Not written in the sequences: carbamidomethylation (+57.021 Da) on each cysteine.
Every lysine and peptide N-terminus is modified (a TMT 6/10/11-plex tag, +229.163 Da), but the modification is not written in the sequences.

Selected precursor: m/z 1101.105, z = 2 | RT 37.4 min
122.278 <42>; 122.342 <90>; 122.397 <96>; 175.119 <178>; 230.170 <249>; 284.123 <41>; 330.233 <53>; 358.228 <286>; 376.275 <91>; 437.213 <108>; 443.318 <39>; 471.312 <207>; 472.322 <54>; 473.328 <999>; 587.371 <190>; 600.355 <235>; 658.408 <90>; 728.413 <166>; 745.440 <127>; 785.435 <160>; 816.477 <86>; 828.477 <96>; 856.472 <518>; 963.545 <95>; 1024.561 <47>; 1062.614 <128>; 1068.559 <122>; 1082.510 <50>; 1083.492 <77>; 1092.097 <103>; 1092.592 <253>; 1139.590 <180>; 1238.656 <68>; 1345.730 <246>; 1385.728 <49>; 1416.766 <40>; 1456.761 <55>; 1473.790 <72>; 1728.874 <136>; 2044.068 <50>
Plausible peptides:
1) QIEQGAPADVFASANPK	99%
Mods: only the fixed ones
Monoisotopic mass: 2200.1894 Da
Intensity explained: 85%
Bonds covered: 15 of 16
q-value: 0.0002
Protein match: Molybdate ABC transporter substrate-binding protein (modA, A0A6P1ZHP4)
Measured neutral mass: 2200.195 Da
Order taken from the database: P7-A8
What each peak is: tag ion (230.170); int PAD (284.123); a1 (330.233); b1 (358.228); y1 (376.275); a2 (443.318); b2 (471.312); y2 (473.328); y3 (587.371); b3 (600.355); y4 (658.408); b4 (728.413); y5 (745.440); b5 (785.435); y6 (816.477); a6 (828.477); b6 (856.472); y7 (963.545); b8 (1024.561); y8 (1062.614); prec-H2O^2 (1092.097); prec-NH3^2 (1092.592); b9 (1139.590); b10 (1238.656); y11 (1345.730); b11 (1385.728); y12 (1416.766); b12 (1456.761); y13 (1473.790); b15 (1728.874)

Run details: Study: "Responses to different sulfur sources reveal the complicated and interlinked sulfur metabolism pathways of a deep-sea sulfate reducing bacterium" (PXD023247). Sample from Oceanidesulfovibrio marinus. Sample conditions: run type: fraction series; strain: CS1; material: cells. Cleaved with trypsin. Recorded with HCD fragmentation (instrument: Q Exactive Plus).